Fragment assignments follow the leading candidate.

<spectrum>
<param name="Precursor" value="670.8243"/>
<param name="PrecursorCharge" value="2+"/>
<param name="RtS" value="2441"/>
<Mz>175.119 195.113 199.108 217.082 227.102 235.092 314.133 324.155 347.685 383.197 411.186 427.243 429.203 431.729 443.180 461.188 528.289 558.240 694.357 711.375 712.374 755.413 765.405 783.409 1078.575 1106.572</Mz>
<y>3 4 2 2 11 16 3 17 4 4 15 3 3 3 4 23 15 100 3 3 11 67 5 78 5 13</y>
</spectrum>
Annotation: 195.113 is PP internal, 199.108 is TP internal, 217.082 is y(2)-H2O, 227.102 is PE internal, 235.092 is y(2), 314.133 is PES internal, 324.155 is PPE internal, 347.685 is b(8)-H2O^2+, 411.186 is PPES internal, 427.243 is b(5), 431.729 is b(10)-H2O^2+, 443.180 is y(4)-H2O, 461.188 is y(4), 528.289 is b(6), 558.240 is y(5), 694.357 is b(8)-H2O, 712.374 is b(8), 755.413 is a(9), 765.405 is b(9)-H2O, 783.409 is b(9)
Candidates, best first: {"RAGAATPSAPPESE": "high, 90%"}
Molecular formula: C55H89N17O22
Monoisotopic mass: 1339.6368 Da
Intensity explained: 93%
Backbone bonds with an ion: 6 of 13
Residues the ladder does not order: R1-A5, P7-S8, P11-E12, S13-E14

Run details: The study's record names Alteromonas macleodii and Ruegeria pomeroyi DSS-3. Sample details: strain: DSS-3; material: cells; medium: acetate. The proteins were cleaved with trypsin. For these measurements the instrument was Orbitrap Fusion.